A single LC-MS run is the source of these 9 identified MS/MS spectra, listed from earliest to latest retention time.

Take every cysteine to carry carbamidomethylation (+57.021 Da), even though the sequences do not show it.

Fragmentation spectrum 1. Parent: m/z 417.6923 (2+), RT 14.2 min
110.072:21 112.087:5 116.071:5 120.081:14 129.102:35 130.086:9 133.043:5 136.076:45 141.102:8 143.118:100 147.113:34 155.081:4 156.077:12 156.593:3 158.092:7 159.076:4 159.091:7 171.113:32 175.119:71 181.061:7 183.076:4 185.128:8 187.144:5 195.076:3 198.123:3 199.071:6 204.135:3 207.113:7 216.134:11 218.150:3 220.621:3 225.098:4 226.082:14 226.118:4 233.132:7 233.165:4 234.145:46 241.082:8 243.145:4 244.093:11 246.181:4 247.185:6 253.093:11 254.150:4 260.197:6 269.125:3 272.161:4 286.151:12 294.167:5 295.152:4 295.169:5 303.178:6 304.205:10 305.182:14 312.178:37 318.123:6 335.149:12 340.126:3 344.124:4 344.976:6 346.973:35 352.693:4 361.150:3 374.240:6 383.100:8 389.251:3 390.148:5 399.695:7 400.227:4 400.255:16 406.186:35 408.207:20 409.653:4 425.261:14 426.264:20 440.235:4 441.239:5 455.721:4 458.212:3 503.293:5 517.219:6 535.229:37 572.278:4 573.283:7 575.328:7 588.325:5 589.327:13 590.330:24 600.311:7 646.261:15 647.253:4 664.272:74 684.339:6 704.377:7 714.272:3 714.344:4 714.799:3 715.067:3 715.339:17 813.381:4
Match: GLEEACR, probability 0.98
Residues the ladder does not order: G1-L2
Fragment ions:
112.087,immonium R-NH3
133.043,immonium C(cam)
143.118,a2
158.092,y1-NH3
171.113,b2
175.119,y1
272.161,a3
318.123,y2-NH3
335.149,y2
406.186,y3
517.219,y4-H2O
535.229,y4
646.261,y5-H2O
664.272,y5

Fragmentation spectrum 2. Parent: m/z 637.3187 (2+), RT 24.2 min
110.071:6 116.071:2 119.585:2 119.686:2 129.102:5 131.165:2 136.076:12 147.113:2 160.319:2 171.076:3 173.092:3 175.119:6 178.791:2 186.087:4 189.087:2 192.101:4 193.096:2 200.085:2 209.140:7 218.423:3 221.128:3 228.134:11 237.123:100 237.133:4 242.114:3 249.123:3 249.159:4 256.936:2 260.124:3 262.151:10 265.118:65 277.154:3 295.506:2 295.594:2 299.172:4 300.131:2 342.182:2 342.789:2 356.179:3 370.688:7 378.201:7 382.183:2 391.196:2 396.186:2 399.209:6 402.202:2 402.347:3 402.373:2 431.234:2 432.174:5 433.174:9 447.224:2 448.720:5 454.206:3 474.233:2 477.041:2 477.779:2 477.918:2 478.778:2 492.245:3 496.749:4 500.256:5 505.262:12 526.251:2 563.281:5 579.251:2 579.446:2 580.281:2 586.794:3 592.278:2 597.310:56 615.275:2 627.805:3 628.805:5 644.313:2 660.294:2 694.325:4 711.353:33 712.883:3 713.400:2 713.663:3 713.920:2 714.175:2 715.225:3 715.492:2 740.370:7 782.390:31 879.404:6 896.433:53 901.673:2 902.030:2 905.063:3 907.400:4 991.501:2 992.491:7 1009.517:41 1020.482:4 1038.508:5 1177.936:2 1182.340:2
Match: TYLNANPTHSR, probability 0.99
Residues the ladder does not order: none
Fragment ions:
110.071,immonium H
136.076,immonium Y
175.119,y1
186.087,int. NA
228.134,int. LN
237.123,a2
249.159,int. YL-CO
262.151,y2
265.118,b2
277.154,int. YL
299.172,int. LNA
300.131,int. NAN
356.179,y6++
378.201,b3
382.183,y3-NH3
391.196,int. YLN
399.209,y3
448.720,y8++
474.233,b4-H2O
492.245,b4
496.749,y9-NH3++
500.256,y4
505.262,y9++
563.281,b5
580.281,y5-NH3
586.794,y10++
597.310,y5
628.805,prec-NH3++
660.294,b6-NH3
694.325,y6-NH3
711.353,y6
782.390,y7
879.404,y8-NH3
896.433,y8
991.501,y9-H2O
992.491,y9-NH3
1009.517,y9

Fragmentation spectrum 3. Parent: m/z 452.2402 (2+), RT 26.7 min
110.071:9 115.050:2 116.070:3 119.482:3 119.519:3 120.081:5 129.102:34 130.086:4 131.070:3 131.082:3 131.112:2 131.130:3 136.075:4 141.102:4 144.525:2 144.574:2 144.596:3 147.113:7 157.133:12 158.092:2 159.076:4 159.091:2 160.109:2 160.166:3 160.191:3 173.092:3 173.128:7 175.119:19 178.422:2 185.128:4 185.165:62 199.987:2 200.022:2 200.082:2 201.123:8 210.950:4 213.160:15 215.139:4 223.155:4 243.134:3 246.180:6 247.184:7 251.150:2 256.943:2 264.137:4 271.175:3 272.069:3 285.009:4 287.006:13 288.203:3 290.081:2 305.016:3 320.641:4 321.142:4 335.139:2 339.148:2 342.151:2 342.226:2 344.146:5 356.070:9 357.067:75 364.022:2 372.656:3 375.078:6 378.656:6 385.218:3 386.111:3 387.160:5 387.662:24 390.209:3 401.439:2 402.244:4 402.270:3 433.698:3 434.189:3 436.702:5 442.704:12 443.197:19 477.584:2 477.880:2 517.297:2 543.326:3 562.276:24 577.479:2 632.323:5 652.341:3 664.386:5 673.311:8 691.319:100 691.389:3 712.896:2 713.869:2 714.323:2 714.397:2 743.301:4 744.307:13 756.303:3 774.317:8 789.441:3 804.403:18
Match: VIECNLR, probability 0.99
Residues the ladder does not order: none
Fragment ions:
158.092,y1-NH3
175.119,y1
185.165,a2
213.160,b2
271.175,y2-NH3
288.203,y2
385.218,y3-NH3
402.244,y3
562.276,y4
673.311,y5-H2O
691.319,y5
804.403,y6

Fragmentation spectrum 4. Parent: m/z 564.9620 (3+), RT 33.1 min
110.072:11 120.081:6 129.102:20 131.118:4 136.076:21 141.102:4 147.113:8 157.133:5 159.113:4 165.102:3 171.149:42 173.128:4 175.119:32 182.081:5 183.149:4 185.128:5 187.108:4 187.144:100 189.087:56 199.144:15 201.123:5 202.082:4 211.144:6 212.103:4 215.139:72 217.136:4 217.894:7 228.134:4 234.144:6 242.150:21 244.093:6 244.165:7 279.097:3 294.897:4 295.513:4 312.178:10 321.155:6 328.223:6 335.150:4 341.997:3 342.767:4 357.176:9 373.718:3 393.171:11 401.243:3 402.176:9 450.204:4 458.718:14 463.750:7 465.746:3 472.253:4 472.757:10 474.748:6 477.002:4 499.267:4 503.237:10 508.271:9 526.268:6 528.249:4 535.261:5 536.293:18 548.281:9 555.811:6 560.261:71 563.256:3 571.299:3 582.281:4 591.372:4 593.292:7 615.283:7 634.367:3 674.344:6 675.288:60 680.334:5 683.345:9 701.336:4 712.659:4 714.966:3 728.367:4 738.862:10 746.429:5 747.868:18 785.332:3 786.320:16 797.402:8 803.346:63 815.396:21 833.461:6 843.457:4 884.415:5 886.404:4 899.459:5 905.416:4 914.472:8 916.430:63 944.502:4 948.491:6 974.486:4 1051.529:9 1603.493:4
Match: VVESVQHVSLSSEHR, probability 0.99
Residues the ladder does not order: S4-Q6, S12-E13
Fragment ions:
110.072,immonium H
171.149,a2
175.119,y1
199.144,b2
312.178,y2
474.748,b9-NH3++
526.268,y9++
528.249,y4
615.283,y5
674.344,y12-H2O++
683.345,y12++
728.367,y6
738.862,y13-H2O++
747.868,y13++
797.402,y14++
815.396,y7
914.472,y8
1051.529,y9

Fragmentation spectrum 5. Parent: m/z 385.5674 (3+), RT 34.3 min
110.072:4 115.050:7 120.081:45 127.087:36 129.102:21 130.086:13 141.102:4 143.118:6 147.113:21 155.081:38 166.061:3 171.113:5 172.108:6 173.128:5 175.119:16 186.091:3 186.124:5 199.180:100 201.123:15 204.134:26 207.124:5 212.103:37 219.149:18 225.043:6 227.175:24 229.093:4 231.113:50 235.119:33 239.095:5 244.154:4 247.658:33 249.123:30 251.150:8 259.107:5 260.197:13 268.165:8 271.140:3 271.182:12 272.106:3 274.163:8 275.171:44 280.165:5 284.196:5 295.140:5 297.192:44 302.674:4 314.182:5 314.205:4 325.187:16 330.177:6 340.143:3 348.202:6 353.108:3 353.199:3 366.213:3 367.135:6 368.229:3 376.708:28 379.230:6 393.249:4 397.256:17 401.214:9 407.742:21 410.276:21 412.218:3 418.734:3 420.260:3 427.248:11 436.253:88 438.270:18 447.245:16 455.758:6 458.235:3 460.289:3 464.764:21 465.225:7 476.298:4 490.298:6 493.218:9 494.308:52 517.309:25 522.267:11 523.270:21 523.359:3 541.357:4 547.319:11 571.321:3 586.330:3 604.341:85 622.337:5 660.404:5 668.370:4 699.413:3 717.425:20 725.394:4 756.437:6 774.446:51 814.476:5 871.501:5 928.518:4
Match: LLGPGLSK(gg)AGK, probability 0.99
Residues the ladder does not order: none
Fragment ions:
129.102,y1-H2O
130.086,y1-NH3
147.113,y1
186.124,y2-H2O
199.180,a2
204.134,y2
212.103,int. GPG
227.175,b2
268.165,int. LGP
275.171,y3
284.196,b3
302.674,y5++
325.187,int. LGPG
401.214,int. SK(gg)A
410.276,a5
420.260,b5-H2O
427.248,y8-H2O++
436.253,y8++
438.270,b5
455.758,y9-H2O++
458.235,int. SK(gg)AG
464.764,y9++
517.309,y4
586.330,y5-H2O
604.341,y5
668.370,int. PGLSK(gg)A
699.413,y6-H2O
717.425,y6
756.437,y7-H2O
774.446,y7
871.501,y8
928.518,y9

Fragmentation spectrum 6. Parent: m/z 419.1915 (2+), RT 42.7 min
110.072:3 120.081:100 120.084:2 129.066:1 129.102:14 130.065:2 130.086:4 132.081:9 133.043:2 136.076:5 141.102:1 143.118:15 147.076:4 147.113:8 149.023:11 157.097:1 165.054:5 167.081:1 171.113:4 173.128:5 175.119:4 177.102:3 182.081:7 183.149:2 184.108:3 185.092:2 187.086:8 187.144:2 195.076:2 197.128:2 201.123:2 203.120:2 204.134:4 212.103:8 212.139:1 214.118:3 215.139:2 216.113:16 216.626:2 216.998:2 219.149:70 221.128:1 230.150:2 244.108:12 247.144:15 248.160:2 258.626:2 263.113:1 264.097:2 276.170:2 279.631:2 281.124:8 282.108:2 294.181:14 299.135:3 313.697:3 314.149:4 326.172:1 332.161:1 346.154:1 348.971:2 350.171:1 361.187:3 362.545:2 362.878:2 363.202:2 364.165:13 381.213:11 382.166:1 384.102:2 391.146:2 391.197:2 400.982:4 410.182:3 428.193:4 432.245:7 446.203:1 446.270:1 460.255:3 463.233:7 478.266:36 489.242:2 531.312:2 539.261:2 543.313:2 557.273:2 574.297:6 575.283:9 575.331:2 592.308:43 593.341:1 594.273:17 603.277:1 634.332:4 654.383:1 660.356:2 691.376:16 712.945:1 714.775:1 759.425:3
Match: GWMVCGK, probability 0.90
Residues the ladder does not order: G1-W2
Fragment ions:
129.102,y1-H2O
130.086,y1-NH3
133.043,immonium C(cam)
147.113,y1
204.134,y2
216.113,a2
244.108,b2
346.154,y3-H2O
364.165,y3
382.166,y6-NH3++
410.182,prec-H2O++
446.203,y4-NH3
463.233,y4
594.273,y5

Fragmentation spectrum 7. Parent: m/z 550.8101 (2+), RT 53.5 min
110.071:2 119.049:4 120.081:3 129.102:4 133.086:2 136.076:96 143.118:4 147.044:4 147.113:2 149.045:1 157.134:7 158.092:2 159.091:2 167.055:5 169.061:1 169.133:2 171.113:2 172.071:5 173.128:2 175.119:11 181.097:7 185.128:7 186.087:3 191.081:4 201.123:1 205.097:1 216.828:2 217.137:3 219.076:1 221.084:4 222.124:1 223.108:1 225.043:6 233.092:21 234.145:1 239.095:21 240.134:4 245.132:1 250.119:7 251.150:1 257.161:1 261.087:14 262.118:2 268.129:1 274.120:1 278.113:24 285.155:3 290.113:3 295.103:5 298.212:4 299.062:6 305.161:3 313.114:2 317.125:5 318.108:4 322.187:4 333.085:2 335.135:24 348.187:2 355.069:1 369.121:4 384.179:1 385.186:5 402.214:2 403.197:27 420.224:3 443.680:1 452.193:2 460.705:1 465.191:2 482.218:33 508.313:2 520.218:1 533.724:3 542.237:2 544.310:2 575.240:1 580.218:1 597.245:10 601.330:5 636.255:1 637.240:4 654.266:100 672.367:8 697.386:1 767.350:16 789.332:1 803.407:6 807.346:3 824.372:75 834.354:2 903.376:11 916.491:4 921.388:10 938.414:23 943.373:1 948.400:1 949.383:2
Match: AILMAGPVGSGK, probability 0.90
Residues the ladder does not order: A1-I2, P7-V8, G9-G11
Fragment ions:
129.102,y1-H2O
147.113,y1
157.134,a2
185.128,b2
298.212,b3
348.187,y4
544.310,y6
601.330,y7
672.367,y8
803.407,y9
916.491,y10
Probable second peptide in the scan: YNGLGDCFR (2+, m/z 551.24): y1 175.119, b2 278.113, y2 322.187, b3 335.135, y3 482.218, y4 597.245, y5 654.266, y6 767.350, y7 824.372, y8 938.414

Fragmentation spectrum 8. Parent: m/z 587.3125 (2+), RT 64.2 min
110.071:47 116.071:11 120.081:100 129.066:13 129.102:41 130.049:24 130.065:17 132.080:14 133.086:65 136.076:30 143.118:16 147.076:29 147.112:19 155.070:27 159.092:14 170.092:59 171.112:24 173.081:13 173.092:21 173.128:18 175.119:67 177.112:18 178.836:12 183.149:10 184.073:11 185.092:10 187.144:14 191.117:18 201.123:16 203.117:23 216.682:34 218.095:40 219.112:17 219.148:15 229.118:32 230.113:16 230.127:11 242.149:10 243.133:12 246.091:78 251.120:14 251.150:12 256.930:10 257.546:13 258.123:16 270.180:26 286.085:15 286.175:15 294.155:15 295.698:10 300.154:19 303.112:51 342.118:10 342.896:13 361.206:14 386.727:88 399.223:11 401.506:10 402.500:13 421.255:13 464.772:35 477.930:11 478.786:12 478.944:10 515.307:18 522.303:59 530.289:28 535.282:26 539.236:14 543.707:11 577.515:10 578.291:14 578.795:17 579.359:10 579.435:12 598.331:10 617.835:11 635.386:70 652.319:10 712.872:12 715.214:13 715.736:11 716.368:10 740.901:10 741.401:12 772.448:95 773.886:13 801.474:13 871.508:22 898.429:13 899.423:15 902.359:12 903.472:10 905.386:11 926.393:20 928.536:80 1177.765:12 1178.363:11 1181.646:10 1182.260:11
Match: NMGVHITFVR, probability 0.99
Residues the ladder does not order: F8-V9
Fragment ions:
110.071,immonium H
120.081,immonium F
175.119,y1
218.095,a2
246.091,b2
251.150,int. HI
286.085,b3-NH3
294.155,int. GVH
303.112,b3
386.727,y6++
421.255,y3
464.772,y8++
522.303,y4
530.289,y9++
539.236,b5
578.795,prec-NH3++
635.386,y5
652.319,b6
772.448,y6
871.508,y7
928.536,y8

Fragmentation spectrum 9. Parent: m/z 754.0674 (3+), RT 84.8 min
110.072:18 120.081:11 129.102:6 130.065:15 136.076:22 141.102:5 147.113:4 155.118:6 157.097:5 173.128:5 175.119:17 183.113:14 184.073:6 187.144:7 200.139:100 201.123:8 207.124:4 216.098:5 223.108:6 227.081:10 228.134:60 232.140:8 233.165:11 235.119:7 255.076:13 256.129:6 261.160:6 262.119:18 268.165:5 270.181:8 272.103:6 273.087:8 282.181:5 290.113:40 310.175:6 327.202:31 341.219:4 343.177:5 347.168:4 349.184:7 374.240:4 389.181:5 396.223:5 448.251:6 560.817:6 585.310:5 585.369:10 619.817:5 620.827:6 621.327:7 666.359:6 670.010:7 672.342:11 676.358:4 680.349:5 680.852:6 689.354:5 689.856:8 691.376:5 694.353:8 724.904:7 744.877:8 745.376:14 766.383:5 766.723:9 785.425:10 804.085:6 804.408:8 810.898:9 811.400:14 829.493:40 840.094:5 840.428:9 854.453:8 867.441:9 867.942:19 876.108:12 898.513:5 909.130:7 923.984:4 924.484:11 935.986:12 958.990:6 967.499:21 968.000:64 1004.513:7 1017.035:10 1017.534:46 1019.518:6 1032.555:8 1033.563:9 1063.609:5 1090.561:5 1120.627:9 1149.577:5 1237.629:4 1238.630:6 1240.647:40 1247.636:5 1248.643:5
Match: NLVSLIDQHPNMILSHVSSR, probability 0.99
Residues the ladder does not order: N1-L2, D7-Q8, P10-M12
Fragment ions:
110.072,immonium H
175.119,y1
200.139,a2
228.134,b2
310.175,b3-NH3
327.202,b3
349.184,y3
396.223,b4-H2O
448.251,y4
585.310,y5
620.827,y11++
621.327,y11++ 13C
672.342,y6
680.349,y12-H2O++
680.852,y12-H2O++ 13C
689.354,y12++
689.856,y12++ 13C
744.877,y13-NH3++
745.376,y13-NH3++ 13C
785.425,y7
810.898,y14++
811.400,y14++ 13C
867.441,y15++
898.513,y8
923.984,y16++
958.990,y17-NH3++
967.499,y17++
1017.035,y18++
1240.647,y11

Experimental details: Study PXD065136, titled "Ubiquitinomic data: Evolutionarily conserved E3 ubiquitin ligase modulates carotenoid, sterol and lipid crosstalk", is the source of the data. The analysed material came from Phaffia rhodozyma. Digestion of the proteins employed trypsin. MS/MS on Q Exactive HF-X, fragmentation by HCD.